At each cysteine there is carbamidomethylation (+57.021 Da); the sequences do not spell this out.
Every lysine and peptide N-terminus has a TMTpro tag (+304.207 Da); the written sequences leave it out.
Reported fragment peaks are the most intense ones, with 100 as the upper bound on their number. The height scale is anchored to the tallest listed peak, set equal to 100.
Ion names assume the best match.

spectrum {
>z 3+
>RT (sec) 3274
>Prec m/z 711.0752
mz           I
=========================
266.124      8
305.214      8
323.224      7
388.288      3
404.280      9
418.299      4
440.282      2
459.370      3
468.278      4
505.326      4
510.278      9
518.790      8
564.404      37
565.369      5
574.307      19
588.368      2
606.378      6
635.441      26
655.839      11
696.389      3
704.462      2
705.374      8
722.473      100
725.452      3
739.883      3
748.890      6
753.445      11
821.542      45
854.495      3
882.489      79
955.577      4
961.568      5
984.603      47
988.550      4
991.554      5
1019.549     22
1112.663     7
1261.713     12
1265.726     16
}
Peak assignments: 564.404 (y2) | 635.441 (y3) | 722.473 (y4) | 821.542 (y5) | 984.603 (y6) | 1112.663 (y7) | 404.280 (b1) | 505.326 (b2) | 606.378 (b3) | 753.445 (b4) | 882.489 (b5) | 1019.549 (b6) | 510.278 (b6^2+) | 574.307 (b7^2+) | 655.839 (b8^2+) | 705.374 (b9^2+) | 748.890 (b10^2+) | 704.462 (y4-18) | 588.368 (b3-18) | 739.883 (b10-18^2+) | 725.452 (a4) | 854.495 (a5) | 991.554 (a6) | 266.124 (int(HQ)) | 305.214 (intact tag)
Match: VTTFEHQYVSAIK (99%)
Theoretical neutral mass: 2130.1970 Da | Intensity explained: 86% | Cleavages seen: 11 of 12 | Protein's organism: Homo sapiens

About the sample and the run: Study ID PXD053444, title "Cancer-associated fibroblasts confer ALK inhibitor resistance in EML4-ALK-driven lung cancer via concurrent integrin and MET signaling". Source species: Homo sapiens. Conditions of this sample: run type: fraction series; extract: whole proteome (no phospho-enrichment); tmt channels: vehicle (DMSO) or ALK inhibitor (AL1), monoculture or coculture with fibroblasts, 4 replicates each; fraction: 18. Protein cleavage by trypsin. MS/MS acquired on Q Exactive.